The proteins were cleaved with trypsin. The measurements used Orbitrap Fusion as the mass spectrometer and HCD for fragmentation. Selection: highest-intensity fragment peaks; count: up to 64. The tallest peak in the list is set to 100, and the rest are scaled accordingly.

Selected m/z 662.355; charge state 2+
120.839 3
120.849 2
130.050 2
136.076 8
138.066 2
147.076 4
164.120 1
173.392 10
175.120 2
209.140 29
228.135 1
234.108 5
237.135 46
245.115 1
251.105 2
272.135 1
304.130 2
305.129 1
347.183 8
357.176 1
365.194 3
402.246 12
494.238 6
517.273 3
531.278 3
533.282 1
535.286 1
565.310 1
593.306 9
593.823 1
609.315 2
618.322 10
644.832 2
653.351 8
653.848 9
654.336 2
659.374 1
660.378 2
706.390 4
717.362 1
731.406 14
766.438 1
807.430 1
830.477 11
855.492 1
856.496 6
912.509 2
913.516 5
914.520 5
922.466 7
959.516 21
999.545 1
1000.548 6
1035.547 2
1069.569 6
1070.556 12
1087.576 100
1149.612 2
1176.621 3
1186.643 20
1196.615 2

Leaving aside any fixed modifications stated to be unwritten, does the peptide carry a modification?
The answer is no.

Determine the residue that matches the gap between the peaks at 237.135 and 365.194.
Taking the difference yields 128.059, in agreement with glutamine (Q), residue mass 128.059.

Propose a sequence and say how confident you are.
HVQEVITDLNR
Confidence in the match: secure

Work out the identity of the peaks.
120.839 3 unassigned
120.849 2 unassigned
130.050 2 unassigned
136.076 8 unassigned
138.066 2 unassigned
147.076 4 unassigned
164.120 1 unassigned
173.392 10 unassigned
175.120 2 y(1)
209.140 29 a(2)
228.135 1 int VQ
234.108 5 unassigned
237.135 46 b(2)
245.115 1 unassigned
251.105 2 unassigned
272.135 1 y(2)-NH3
304.130 2 unassigned
305.129 1 unassigned
347.183 8 b(3)-H2O
357.176 1 int VQE
365.194 3 b(3)
402.246 12 y(3)
494.238 6 b(4)
517.273 3 y(4)
531.278 3 unassigned
533.282 1 unassigned
535.286 1 y(9)-H2O++
565.310 1 a(5)
593.306 9 b(5)
593.823 1 y(10)++
609.315 2 unassigned
618.322 10 y(5)
644.832 2 unassigned
653.351 8 prec-H2O++
653.848 9 prec-NH3++
654.336 2 unassigned
659.374 1 unassigned
660.378 2 unassigned
706.390 4 b(6)
717.362 1 unassigned
731.406 14 y(6)
766.438 1 unassigned
807.430 1 b(7)
830.477 11 y(7)
855.492 1 unassigned
856.496 6 unassigned
912.509 2 unassigned
913.516 5 unassigned
914.520 5 unassigned
922.466 7 b(8)
959.516 21 y(8)
999.545 1 unassigned
1000.548 6 unassigned
1035.547 2 b(9)
1069.569 6 y(9)-H2O
1070.556 12 y(9)-NH3
1087.576 100 y(9)
1149.612 2 unassigned
1176.621 3 unassigned
1186.643 20 y(10)
1196.615 2 unassigned

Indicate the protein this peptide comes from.
Prephenate dehydratase (pheA1, A0A0D8FTF4), residues 257 to 267.

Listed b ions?
b2, b3, b4, b5, b6, b7, b8 and b9.

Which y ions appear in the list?
y1, y3, y4, y5, y6, y7, y8, y9 and y10.

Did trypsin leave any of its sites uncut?
Count: 0.